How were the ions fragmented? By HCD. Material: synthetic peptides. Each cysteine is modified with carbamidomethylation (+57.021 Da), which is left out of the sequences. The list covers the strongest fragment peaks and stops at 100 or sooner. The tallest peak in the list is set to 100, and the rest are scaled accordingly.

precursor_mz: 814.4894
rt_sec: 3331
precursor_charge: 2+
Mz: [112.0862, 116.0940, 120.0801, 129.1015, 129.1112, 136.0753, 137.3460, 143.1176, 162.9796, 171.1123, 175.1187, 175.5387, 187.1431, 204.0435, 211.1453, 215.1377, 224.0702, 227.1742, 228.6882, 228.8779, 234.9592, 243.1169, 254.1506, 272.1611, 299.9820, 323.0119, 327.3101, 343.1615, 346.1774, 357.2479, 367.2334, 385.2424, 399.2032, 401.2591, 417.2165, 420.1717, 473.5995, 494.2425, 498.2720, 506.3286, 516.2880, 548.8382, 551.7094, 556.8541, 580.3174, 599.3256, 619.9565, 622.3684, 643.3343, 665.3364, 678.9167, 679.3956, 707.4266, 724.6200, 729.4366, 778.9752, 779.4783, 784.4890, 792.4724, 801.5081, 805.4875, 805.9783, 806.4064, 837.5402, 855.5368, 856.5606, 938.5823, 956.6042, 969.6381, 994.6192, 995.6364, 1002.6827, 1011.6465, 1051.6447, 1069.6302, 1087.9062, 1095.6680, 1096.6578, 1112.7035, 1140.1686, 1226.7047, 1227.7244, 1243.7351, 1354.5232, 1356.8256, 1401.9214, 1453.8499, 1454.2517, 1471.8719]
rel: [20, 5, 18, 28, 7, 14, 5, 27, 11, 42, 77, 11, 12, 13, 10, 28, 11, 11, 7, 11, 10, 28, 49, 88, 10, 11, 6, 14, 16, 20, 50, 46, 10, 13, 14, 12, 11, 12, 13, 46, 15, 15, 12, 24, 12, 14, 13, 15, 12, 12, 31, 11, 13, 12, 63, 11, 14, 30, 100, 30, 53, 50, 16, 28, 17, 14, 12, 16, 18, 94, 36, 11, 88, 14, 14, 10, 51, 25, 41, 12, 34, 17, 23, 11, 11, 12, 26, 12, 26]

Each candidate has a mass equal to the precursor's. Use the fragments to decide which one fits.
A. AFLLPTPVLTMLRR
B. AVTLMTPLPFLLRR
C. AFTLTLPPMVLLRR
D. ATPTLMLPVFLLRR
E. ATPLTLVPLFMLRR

Candidate B, AVTLMTPLPFLLRR.

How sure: secure
Peak assignments: imm. R-NH3 (112.0862) | imm. F (120.0801) | a2 (143.1176) | b2 (171.1123) | y1 (175.1187) | internal TL-CO (187.1431) | internal PL (211.1453) | internal TL (215.1377) | internal LL (227.1742) | b3-H2O (254.1506) | b3 (272.1611) | internal TLM (346.1774) | a4 (357.2479) | b4-H2O (367.2334) | b4 (385.2424) | b5-H2O (498.2720) | y8^2+ (506.3286) | b5 (516.2880) | y9^2+ (556.8541) | b6-H2O (599.3256) | y10^2+ (622.3684) | y11^2+ (678.9167) | y12^2+ (729.4366) | y13^2+ (778.9752) | y13^2+ M+1 (779.4783) | y6-NH3 (784.4890) | y6 (801.5081) | precursor-H2O^2+ (805.4875) | precursor-NH3^2+ (805.9783) | y8-NH3 (994.6192) | y8 (1011.6465) | y9-NH3 (1095.6680) | y9 (1112.7035) | y10-NH3 (1226.7047) | y10 (1243.7351) | y11 (1356.8256) | b13 (1453.8499)